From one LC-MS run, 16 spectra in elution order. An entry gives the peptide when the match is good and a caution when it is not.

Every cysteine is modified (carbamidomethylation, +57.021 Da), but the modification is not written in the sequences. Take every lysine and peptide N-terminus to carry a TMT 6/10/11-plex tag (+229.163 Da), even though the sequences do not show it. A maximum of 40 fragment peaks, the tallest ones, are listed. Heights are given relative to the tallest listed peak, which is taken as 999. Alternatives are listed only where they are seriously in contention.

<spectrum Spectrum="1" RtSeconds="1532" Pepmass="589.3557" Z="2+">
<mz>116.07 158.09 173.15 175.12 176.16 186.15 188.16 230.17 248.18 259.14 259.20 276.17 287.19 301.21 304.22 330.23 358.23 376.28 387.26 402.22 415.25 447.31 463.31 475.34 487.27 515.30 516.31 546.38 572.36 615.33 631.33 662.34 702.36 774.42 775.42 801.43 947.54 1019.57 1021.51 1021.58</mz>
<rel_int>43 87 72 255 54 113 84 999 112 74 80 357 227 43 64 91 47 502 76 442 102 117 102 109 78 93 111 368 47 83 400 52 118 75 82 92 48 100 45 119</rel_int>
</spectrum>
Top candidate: GQTDAVK at M+1, 99%
Assigned peaks: 376.28 y1, 475.34 y2, 546.38 y3, 287.19 b1, 415.25 b2, 631.33 b4, 702.36 b5, 801.43 b6, 259.20 a1, 387.26 a2, 230.17 tag ion

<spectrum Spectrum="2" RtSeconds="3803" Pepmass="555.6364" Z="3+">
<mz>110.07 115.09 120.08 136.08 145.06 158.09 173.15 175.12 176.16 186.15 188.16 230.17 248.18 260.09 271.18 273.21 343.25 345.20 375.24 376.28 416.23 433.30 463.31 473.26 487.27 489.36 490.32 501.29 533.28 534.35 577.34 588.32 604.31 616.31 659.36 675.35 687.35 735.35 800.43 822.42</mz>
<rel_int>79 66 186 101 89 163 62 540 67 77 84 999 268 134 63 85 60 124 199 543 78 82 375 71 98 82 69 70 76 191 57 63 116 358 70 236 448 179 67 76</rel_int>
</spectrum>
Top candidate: GEAEAISGDAASK at M+1, 99%
Assigned peaks: 376.28 y1, 463.31 y2, 534.35 y3, 416.23 b2, 487.27 b3, 616.31 b4, 687.35 b5, 800.43 b6, 588.32 a4, 659.36 a5, 260.09 internal-SGD, 230.17 tag ion

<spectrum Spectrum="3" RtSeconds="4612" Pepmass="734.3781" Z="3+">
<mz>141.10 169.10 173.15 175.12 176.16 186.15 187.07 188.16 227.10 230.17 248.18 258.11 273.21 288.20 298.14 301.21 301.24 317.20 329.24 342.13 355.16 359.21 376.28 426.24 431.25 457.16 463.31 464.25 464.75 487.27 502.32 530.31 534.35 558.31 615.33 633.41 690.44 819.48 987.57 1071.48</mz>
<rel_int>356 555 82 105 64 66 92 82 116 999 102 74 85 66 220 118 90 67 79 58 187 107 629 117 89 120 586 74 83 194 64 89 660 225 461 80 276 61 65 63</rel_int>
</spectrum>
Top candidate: EQAGPEDDAAPAEGVASK at M+1, 99%
Assigned peaks: 376.28 y1, 463.31 y2, 534.35 y3, 633.41 y4, 690.44 y5, 819.48 y6, 987.57 y8, 359.21 b1, 487.27 b2, 558.31 b3, 615.33 b4, 1071.48 b8, 530.31 a3, 141.10 internal-AP-CO, 169.10 internal-AP, 187.07 internal-DA, 227.10 internal-PE, 258.11 internal-DAA, 298.14 internal-PAE, 342.13 internal-PED, 355.16 internal-AGPE, 457.16 internal-PEDD, 230.17 tag ion

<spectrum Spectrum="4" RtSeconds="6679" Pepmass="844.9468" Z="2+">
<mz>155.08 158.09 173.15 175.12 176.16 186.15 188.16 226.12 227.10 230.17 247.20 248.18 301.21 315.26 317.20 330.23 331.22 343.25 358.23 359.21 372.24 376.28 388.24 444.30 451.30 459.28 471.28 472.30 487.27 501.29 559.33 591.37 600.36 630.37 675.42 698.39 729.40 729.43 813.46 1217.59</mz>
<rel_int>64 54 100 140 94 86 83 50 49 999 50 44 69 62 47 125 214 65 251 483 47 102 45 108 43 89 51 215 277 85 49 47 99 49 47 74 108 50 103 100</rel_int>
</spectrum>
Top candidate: ELPEVCATGNTIR, 75%
Assigned peaks: 175.12 y1, 1217.59 y11, 359.21 b1, 472.30 b2, 698.39 b4, 158.09 y1-NH3, 331.22 a1, 444.30 a2, 230.17 tag ion

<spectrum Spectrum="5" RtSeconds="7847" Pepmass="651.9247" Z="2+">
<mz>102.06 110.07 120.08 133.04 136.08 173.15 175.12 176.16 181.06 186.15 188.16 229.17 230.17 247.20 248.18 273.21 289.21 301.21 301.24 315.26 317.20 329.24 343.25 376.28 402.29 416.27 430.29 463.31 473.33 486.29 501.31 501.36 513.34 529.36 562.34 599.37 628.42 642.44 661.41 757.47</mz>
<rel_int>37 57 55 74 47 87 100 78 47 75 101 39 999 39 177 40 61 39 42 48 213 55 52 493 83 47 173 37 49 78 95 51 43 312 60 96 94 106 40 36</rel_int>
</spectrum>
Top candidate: SIVLVADK, 99%
Assigned peaks: 376.28 y1, 562.34 y3, 661.41 y4, 317.20 b1, 430.29 b2, 529.36 b3, 642.44 b4, 757.47 y5-NH3, 289.21 a1, 402.29 a2, 501.36 a3, 230.17 tag ion

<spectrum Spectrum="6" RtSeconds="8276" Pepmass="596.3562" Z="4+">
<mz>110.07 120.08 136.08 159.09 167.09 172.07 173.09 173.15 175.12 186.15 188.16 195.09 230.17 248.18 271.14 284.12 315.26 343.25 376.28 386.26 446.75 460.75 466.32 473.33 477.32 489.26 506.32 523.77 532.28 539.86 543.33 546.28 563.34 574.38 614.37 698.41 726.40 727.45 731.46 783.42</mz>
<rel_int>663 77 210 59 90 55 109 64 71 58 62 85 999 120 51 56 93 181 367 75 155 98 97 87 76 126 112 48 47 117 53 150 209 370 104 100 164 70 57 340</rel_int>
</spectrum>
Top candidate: LYGYGHGNVLFKPTK at M+1, 99%
Assigned peaks: 376.28 y1, 477.32 y2, 574.38 y3, 466.32 y4²⁺, 539.86 y5²⁺, 731.46 y9²⁺, 343.25 b1, 506.32 b2, 563.34 b3, 726.40 b4, 783.42 b5, 460.75 b6²⁺, 489.26 b7²⁺, 546.28 b8²⁺, 315.26 a1, 698.41 a4, 167.09 internal-GH-CO, 172.07 internal-GN, 195.09 internal-GH, 271.14 internal-GNV, 110.07 imm H, 120.08 imm F, 136.08 imm Y, 230.17 tag ion

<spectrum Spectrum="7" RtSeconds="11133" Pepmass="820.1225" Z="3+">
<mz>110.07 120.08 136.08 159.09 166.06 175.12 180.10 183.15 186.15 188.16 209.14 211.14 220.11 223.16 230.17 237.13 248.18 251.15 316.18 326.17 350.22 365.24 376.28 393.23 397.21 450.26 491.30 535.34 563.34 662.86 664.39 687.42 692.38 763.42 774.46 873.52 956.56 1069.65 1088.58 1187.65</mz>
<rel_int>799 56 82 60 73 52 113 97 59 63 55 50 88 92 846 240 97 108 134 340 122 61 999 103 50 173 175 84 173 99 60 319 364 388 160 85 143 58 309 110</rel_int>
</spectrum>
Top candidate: YGIEAPIDVHLM(ox)VSPVDK at M+1, 99%
Assigned peaks: 376.28 y1, 491.30 y2, 687.42 y4, 774.46 y5, 873.52 y6, 393.23 b1, 450.26 b2, 563.34 b3, 692.38 b4, 763.42 b5, 1088.58 b8, 1187.65 b9, 662.86 b10²⁺, 956.56 y7-CH4SO, 1069.65 y8-CH4SO, 365.24 a1, 535.34 a3, 664.39 a4, 183.15 internal-PI-CO, 209.14 internal-VH-CO, 211.14 internal-PI, 223.16 internal-HL-CO, 237.13 internal-VH, 251.15 internal-HL, 326.17 internal-PID, 350.22 internal-VHL, 397.21 internal-APID, 110.07 imm H, 136.08 imm Y, 230.17 tag ion

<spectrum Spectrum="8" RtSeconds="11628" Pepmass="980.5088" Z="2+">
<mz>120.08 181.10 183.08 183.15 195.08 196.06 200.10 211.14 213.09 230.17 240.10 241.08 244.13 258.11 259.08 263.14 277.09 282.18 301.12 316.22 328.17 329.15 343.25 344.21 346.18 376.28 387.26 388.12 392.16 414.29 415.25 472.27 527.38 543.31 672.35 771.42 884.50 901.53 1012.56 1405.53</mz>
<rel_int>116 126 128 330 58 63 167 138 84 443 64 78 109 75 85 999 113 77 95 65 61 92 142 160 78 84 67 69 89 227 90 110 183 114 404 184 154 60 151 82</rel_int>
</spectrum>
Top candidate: NAGAEVLQPIAQEM(ox)PF, 99%
Assigned peaks: 263.14 y2, 344.21 b1, 415.25 b2, 472.27 b3, 543.31 b4, 672.35 b5, 771.42 b6, 884.50 b7, 1012.56 b8, 346.18 y3-CH4SO, 392.16 y3-H2O, 316.22 a1, 387.26 a2, 183.15 internal-PI-CO, 200.10 internal-AQ, 211.14 internal-PI, 240.10 internal-QE-H2O, 258.11 internal-QE, 259.08 internal-EM(ox)-H2O, 277.09 internal-EM(ox), 282.18 internal-PIA, 329.15 internal-AQE, 120.08 imm F, 230.17 tag ion

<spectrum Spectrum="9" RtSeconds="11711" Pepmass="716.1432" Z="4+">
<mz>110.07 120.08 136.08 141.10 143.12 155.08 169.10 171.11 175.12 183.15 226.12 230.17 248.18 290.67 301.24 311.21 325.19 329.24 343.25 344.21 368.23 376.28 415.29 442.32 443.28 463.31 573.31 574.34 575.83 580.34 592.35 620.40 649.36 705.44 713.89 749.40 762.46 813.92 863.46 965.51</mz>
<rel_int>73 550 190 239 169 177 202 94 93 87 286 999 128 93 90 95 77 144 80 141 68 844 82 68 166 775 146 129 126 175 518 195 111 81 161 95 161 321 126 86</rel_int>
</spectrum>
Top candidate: VEDKYGFEAEVFGPAGLESK at M+2, 99%
Assigned peaks: 376.28 y1, 463.31 y2, 592.35 y3, 705.44 y4, 762.46 y5, 329.24 b1, 573.31 b3, 575.83 b6²⁺, 649.36 b7²⁺, 713.89 b8²⁺, 749.40 b9²⁺, 813.92 b10²⁺, 863.46 b11²⁺, 965.51 b13²⁺, 574.34 y3-H2O, 344.21 y4-H2O²⁺, 301.24 a1, 141.10 internal-PA-CO, 143.12 internal-GL-CO, 155.08 internal-GP, 169.10 internal-PA, 171.11 internal-GL, 226.12 internal-GPA, 120.08 imm F, 136.08 imm Y, 230.17 tag ion

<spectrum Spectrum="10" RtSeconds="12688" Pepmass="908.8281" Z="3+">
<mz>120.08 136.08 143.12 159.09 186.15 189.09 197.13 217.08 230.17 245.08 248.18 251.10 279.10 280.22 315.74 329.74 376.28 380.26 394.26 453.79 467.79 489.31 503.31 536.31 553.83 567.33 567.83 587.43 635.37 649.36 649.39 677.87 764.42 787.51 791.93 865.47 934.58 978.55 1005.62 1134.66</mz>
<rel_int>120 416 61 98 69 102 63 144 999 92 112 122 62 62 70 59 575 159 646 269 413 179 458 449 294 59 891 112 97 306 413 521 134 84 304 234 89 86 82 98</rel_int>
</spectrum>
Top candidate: KAEFAEYGIDYLTDLCK at M+1, 99%
Assigned peaks: 376.28 y1, 536.31 y2, 649.39 y3, 764.42 y4, 865.47 y5, 978.55 y6, 587.43 b1, 329.74 b2²⁺, 787.51 b3, 394.26 b3²⁺, 934.58 b4, 467.79 b4²⁺, 1005.62 b5, 503.31 b5²⁺, 1134.66 b6, 567.83 b6²⁺, 649.36 b7²⁺, 677.87 b8²⁺, 791.93 b10²⁺, 189.09 internal-TD-CO, 217.08 internal-TD, 251.10 internal-DY-CO, 279.10 internal-DY, 120.08 imm F, 136.08 imm Y, 230.17 tag ion

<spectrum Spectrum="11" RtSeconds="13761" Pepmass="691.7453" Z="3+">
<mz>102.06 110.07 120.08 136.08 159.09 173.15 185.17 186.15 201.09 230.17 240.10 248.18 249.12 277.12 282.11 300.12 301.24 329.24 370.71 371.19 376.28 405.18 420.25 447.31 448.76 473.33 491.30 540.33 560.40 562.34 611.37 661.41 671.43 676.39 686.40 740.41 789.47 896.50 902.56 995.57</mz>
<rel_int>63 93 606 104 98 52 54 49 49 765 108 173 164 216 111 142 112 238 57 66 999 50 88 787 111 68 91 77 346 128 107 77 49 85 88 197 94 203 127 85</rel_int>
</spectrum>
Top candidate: VPNAEVGVFEQLLAK at M+1, 99%
Assigned peaks: 376.28 y1, 447.31 y2, 560.40 y3, 329.24 b1, 540.33 b3, 611.37 b4, 740.41 b5, 896.50 b7, 995.57 b8, 301.24 a1, 201.09 internal-AE, 249.12 internal-FE-CO, 277.12 internal-FE, 371.19 internal-EQL, 405.18 internal-FEQ, 102.06 imm E, 120.08 imm F, 230.17 tag ion

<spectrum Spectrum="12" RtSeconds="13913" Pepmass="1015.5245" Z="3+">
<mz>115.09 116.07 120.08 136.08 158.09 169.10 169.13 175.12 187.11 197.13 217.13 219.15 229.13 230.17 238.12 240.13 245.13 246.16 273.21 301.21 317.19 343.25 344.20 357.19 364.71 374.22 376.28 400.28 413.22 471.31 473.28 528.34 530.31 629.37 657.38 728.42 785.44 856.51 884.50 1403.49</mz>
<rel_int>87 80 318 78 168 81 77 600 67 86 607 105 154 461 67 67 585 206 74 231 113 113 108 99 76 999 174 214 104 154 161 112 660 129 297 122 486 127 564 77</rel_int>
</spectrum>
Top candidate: AVAGEAGVPFVSASGSEFVEM(ox)FVGVGAAR at M+1, 98%
Assigned peaks: 175.12 y1, 246.16 y2, 317.19 y3, 374.22 y4, 473.28 y5, 530.31 y6, 629.37 y7, 301.21 b1, 400.28 b2, 471.31 b3, 528.34 b4, 657.38 b5, 728.42 b6, 785.44 b7, 884.50 b8, 158.09 y1-NH3, 229.13 y2-NH3, 357.19 y4-NH3, 273.21 a1, 856.51 a8, 169.10 internal-VS-H2O, 169.13 internal-VP-CO, 187.11 internal-VS, 197.13 internal-VP, 217.13 internal-PF-CO, 245.13 internal-PF, 344.20 internal-VPF, 120.08 imm F, 230.17 tag ion

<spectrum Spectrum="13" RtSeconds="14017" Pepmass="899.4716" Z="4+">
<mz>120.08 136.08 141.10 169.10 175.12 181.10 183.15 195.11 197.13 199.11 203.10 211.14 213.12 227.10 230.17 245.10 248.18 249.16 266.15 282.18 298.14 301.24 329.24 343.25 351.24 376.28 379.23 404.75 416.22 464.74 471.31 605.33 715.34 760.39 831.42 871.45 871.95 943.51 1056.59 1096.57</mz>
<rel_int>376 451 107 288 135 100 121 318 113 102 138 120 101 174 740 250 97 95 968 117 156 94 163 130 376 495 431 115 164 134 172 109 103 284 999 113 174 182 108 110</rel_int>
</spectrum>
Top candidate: LGACEAPPAIISTYLGETM(ox)TAYLDEFRK at M+3, 90%
Assigned peaks: 376.28 y1, 404.75 y4²⁺, 343.25 b1, 471.31 b3, 760.39 b5, 831.42 b6, 1096.57 b9, 266.15 internal-APP, 282.18 internal-PAI, 298.14 internal-EAP, 379.23 internal-PPAI, 120.08 imm F, 136.08 imm Y, 230.17 tag ion

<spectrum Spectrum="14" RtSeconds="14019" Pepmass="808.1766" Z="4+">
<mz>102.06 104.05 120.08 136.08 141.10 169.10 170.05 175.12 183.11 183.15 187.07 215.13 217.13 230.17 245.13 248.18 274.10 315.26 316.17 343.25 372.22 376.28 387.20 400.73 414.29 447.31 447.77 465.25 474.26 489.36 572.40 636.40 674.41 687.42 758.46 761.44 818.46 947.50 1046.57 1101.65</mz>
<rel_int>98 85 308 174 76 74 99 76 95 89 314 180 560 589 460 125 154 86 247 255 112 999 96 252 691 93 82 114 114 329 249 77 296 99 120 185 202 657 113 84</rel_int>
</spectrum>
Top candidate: IAPYSGEVMAPFAASDNLPFVADM(ox)LK at M+1, 85%
Assigned peaks: 376.28 y1, 489.36 y2, 636.40 y3, 343.25 b1, 414.29 b2, 674.41 b4, 761.44 b5, 818.46 b6, 947.50 b7, 1046.57 b8, 572.40 y3-CH4SO, 687.42 y4-CH4SO, 758.46 y5-CH4SO, 1101.65 y8-CH4SO, 315.26 a1, 141.10 internal-AP-CO, 169.10 internal-AP, 187.07 internal-GE, 217.13 internal-PF-CO, 245.13 internal-PF, 274.10 internal-SGE, 316.17 internal-APF, 387.20 internal-APFA, 102.06 imm E, 104.05 imm M, 120.08 imm F, 136.08 imm Y, 230.17 tag ion

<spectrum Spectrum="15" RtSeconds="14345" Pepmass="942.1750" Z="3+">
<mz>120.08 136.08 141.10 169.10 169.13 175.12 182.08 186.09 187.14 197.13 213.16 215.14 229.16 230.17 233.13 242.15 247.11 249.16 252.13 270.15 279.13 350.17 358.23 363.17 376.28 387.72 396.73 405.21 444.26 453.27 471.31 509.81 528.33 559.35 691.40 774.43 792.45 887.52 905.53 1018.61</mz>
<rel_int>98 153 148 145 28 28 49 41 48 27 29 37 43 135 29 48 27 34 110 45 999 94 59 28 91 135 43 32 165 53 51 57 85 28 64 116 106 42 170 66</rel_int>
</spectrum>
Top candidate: GALGYTIIVAANADEPATLQYIAPY, 90%
Assigned peaks: 182.08 y1, 279.13 y2, 350.17 y3, 358.23 b2, 471.31 b3, 528.33 b4, 691.40 b5, 792.45 b6, 905.53 b7, 1018.61 b8, 774.43 b6-H2O, 887.52 b7-H2O, 141.10 internal-PA-CO, 169.10 internal-PA, 186.09 internal-AN, 187.14 internal-TI-CO, 197.13 internal-TI-H2O, 213.16 internal-IV, 215.14 internal-TI, 242.15 internal-LQ, 252.13 internal-PAT-H2O, 270.15 internal-PAT, 405.21 internal-LQY, 136.08 imm Y, 230.17 tag ion

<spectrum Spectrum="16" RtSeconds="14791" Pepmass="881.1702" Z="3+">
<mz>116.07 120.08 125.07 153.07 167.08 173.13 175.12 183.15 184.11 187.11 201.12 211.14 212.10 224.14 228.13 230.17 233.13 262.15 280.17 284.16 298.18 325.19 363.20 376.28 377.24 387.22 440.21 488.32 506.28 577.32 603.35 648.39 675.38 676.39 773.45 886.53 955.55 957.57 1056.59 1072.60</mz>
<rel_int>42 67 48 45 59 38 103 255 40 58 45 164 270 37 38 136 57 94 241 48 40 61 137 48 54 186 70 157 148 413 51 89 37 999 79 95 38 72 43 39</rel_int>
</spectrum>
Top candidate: FEAVPLSTVAPNLDALGLDLLSR at M+1, 99%
Assigned peaks: 175.12 y1, 262.15 y2, 488.32 y4, 603.35 y5, 957.57 y9, 1072.60 y10, 377.24 b1, 506.28 b2, 577.32 b3, 676.39 b4, 886.53 b6, 955.55 b7-H2O, 1056.59 b8-H2O, 648.39 a4, 173.13 internal-LS-CO, 183.15 internal-PL-CO, 184.11 internal-PN-CO, 201.12 internal-LS, 211.14 internal-PL, 212.10 internal-PN, 228.13 internal-NL, 280.17 internal-PLS-H2O, 298.18 internal-PLS, 325.19 internal-PNL, 440.21 internal-PNLD, 120.08 imm F, 230.17 tag ion

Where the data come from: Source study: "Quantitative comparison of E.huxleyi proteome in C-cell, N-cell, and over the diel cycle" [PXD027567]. Species sampled: Emiliania huxleyi. Proteins were digested with trypsin. Instrument = Q Exactive HF; fragmentation = HCD.